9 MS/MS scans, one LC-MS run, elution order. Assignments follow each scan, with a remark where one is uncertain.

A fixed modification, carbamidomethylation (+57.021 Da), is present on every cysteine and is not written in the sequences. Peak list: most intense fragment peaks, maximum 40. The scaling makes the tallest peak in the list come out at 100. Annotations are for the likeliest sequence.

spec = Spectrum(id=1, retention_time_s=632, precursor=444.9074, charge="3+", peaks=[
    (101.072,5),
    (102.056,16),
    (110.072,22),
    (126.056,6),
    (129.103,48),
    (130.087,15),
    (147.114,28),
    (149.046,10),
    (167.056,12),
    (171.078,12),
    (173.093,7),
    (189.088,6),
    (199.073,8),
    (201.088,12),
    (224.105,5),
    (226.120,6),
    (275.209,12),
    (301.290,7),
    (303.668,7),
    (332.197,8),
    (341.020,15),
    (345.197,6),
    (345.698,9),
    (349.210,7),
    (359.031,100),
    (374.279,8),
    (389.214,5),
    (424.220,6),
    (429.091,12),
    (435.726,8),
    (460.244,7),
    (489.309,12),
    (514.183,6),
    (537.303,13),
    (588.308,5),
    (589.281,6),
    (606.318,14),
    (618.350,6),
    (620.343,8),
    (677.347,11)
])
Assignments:
129.103: y1-H2O
147.114: y1
102.056: a1
130.087: y1-NH3
606.318: y5
537.303: b5-H2O
677.347: y6
199.073: b2-H2O
349.210: y3
173.093: b3++
460.244: y4-H2O
589.281: y5-NH3
424.220: b4-H2O
189.088: a2
101.072: immonium Q
588.308: y5-H2O
Peptide candidates:
- ESKPLTAQQ[Deamidated]TTK | 60%
- ESKPLTAQ[Deamidated]QTTK | 25%

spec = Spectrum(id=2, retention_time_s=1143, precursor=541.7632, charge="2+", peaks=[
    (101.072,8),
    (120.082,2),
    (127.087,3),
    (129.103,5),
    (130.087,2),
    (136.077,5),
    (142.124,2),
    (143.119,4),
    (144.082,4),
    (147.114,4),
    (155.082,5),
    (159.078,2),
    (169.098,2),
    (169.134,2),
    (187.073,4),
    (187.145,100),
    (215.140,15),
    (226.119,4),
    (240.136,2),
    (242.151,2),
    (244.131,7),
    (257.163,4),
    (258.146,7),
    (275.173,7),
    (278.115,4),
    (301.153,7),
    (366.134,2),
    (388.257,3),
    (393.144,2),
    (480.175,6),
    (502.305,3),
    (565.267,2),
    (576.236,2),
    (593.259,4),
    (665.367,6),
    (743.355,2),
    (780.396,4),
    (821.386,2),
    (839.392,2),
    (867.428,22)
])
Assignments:
244.131: y3
301.153: y4
226.119: y3-H2O
187.073: b2
821.386: b10-H2O
159.078: a2
839.392: b10
Peptide candidates:
- GETGPSGPVGPAG | 70%
- something else | 30%

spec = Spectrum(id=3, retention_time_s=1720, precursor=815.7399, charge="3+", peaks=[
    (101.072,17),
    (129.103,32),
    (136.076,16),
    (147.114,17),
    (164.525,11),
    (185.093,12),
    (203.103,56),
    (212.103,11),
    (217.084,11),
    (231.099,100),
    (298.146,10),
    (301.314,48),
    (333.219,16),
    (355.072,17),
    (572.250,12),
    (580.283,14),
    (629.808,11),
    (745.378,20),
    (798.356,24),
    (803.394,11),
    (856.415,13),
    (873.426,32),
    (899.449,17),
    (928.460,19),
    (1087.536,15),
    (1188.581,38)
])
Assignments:
231.099: b2
203.103: a2
1188.581: y11
873.426: y8
129.103: y1-H2O
745.378: y7
101.072: immonium Q
899.449: b8
147.114: y1
333.219: y3
1087.536: y10
856.415: y8-NH3
185.093: internal-PS
572.250: internal-PSQMQ
217.084: internal-TD
Peptide candidates:
- TEIDKPSQMQVTDVQDN[Ammonia-loss]SISVK | 35%
- something else | 65%

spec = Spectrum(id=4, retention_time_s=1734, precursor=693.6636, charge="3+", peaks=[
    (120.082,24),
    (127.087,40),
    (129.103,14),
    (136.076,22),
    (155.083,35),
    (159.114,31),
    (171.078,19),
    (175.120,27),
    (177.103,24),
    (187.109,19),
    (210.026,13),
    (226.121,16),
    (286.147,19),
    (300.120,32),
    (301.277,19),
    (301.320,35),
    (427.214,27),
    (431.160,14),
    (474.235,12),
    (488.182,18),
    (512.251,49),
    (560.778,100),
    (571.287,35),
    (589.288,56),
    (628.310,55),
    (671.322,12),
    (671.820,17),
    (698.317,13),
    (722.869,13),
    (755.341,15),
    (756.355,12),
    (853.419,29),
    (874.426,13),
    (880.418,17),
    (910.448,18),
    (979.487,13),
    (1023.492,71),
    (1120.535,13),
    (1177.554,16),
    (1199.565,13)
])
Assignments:
560.778: y11++
1023.492: y10
589.288: y12++
628.310: y6
512.251: y10++
127.087: internal-GP-CO
155.083: internal-GP
571.287: y5
300.120: internal-P[Oxidation]GE
853.419: y8
175.120: y1
427.214: y8++
177.103: a2
120.082: immonium F
171.078: internal-P[Oxidation]G
286.147: y5++
488.182: internal-P[Oxidation]GEMG
910.448: y9
1177.554: y12
226.121: internal-PQ
431.160: internal-P[Oxidation]GEM
1120.535: y11
722.869: y15++
474.235: y4
Peptide candidates:
- GFP[Oxidation]GEMGPIGPP[Oxidation]GPQGPP[Oxidation]GER | 65%
- GFPGEM[Oxidation]GPIGPP[Oxidation]GPQGPP[Oxidation]GER | 5%
- something else | 30%

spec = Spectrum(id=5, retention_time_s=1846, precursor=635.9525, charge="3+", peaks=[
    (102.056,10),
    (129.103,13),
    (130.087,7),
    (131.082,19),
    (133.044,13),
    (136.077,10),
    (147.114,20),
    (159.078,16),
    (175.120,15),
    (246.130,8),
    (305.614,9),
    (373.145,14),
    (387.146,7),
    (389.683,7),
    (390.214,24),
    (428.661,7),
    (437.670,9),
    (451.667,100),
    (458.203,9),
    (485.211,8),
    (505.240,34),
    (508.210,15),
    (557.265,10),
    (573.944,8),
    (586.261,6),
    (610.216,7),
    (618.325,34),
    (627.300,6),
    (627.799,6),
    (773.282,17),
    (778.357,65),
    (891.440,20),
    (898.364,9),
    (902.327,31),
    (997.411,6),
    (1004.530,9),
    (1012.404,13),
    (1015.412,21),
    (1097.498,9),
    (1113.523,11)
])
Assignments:
451.667: b7++
778.357: y6
618.325: y5
505.240: y4
902.327: b7
390.214: y3
1015.412: b8
891.440: y7
773.282: b6
508.210: b8++
175.120: y1
133.044: immonium C(cam)
136.077: immonium Y
102.056: immonium E
1004.530: y8
305.614: b5++
610.216: b5
387.146: b6++
389.683: y6++
997.411: b8-H2O
Peptide candidates:
- ADRDQYELLCLDNTR, carrying an aluminium ion in place of three protons (+23.958 Da) at an undetermined site | 90%

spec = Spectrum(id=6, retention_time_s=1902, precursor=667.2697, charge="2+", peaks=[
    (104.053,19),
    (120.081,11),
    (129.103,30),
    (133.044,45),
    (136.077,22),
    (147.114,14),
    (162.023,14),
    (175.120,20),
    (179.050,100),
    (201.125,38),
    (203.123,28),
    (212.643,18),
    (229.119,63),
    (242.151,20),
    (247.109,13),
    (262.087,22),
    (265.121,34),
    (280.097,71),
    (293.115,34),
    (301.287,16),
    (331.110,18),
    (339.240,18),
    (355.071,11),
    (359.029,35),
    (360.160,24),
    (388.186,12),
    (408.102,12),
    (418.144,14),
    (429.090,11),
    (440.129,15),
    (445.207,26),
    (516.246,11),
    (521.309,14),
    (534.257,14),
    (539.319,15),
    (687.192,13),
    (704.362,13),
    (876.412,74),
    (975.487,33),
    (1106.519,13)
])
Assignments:
179.050: y1
280.097: y2
133.044: immonium C(cam)
265.121: a2
293.115: b2
445.207: b4-H2O
136.077: immonium Y
262.087: y2-H2O
242.151: internal-LGA
440.129: y3
534.257: b5
687.192: y5
408.102: internal-CSC
388.186: b3-H2O
516.246: b5-H2O
Peptide candidates:
- EYLGAICSCTC | 99%

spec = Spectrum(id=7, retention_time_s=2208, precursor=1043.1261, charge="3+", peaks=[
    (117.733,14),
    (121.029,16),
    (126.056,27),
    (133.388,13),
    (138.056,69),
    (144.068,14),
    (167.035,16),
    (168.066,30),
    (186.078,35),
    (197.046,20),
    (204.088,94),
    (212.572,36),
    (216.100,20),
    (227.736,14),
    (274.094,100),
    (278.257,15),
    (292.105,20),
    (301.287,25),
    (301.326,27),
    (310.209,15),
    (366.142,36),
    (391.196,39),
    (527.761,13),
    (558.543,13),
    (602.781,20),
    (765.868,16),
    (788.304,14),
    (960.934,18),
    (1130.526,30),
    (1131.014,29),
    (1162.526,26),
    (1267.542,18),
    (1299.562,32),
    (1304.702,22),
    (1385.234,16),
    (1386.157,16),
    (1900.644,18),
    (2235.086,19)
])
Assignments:
391.196: y3
1299.562: y21++
1130.526: y19-CH4SO++
1162.526: y19++
216.100: b2
765.868: y13++
Peptide candidates:
- TNTNVNCPIECFM[Oxidation]PLDVQ[Deamidated]ADREDSRE | 30%
- TNTNVNCP[Oxidation]IECFMPLDVQ[Deamidated]ADREDSRE | 15%
- something else | 55%

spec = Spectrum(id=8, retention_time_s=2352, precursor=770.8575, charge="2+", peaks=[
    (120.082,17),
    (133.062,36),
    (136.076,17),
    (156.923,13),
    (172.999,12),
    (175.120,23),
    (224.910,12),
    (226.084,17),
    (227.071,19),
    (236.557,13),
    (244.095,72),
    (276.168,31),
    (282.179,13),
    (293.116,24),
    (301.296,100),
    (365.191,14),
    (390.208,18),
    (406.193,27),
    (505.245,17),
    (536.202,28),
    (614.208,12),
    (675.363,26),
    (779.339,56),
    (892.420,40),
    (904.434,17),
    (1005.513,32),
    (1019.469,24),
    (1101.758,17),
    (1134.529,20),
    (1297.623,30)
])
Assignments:
244.095: b2
779.339: y6
892.420: y7
1005.513: y8
276.168: y2
1297.623: y10
536.202: b4
293.116: internal-YE
175.120: y1
1134.529: y9
227.071: b2-NH3
136.076: immonium Y
226.084: b2-H2O
Peptide candidates:
- DQYELLCLDN[Deamidated]TR | 60%
- something else | 40%

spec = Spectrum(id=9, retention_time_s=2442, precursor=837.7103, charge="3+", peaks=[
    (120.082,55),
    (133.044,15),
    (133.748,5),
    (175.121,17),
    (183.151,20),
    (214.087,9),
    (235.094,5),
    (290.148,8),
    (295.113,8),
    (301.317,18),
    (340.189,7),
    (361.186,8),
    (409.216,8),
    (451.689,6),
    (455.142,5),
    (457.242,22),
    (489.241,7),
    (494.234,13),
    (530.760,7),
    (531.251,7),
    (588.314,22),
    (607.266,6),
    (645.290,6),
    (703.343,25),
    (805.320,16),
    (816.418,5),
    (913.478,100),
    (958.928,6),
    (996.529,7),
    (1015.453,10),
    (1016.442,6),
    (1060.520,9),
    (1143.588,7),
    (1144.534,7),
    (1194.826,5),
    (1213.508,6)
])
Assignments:
913.478: y8
120.082: immonium F
703.343: y6
457.242: y8++
588.314: y5
175.121: y1
805.320: b7
133.044: immonium C(cam)
1015.453: b9
1060.520: y9
361.186: y3
295.113: internal-FM[Oxidation]
290.148: y2
530.760: y9++
531.251: b5
489.241: y4
1143.588: y10-CH4SO
340.189: internal-PIE
645.290: b6
455.142: internal-CFM[Oxidation]
816.418: y7
Peptide candidates:
- TN[Deamidated]TNVNCPIECFM[Oxidation]PLDVQADR | 50%
- TNTN[Deamidated]VNCPIECFM[Oxidation]PLDVQADR | 30%
- TNTNVN[Deamidated]CPIECFM[Oxidation]PLDVQADR | 15%

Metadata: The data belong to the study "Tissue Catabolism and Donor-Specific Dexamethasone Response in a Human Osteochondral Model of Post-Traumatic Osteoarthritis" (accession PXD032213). In terms of species, the sample is from Homo sapiens. Recorded for this sample: material: explant culture medium; clinical group: normal (Collins grade 0-1); treatment: mechanical injury + TNF-alpha/IL-6/sIL-6R; dose: 60% strain impact; 25 ng/mL TNF-alpha + 50 ng/mL IL-6 + 250 ng/mL sIL-6R; time: pooled medium days 3-21; medium: low-glucose phenol red-free DMEM. The digest was prepared with trypsin. Mass spectrometer: Q Exactive HF-X. Fragmentation method: HCD.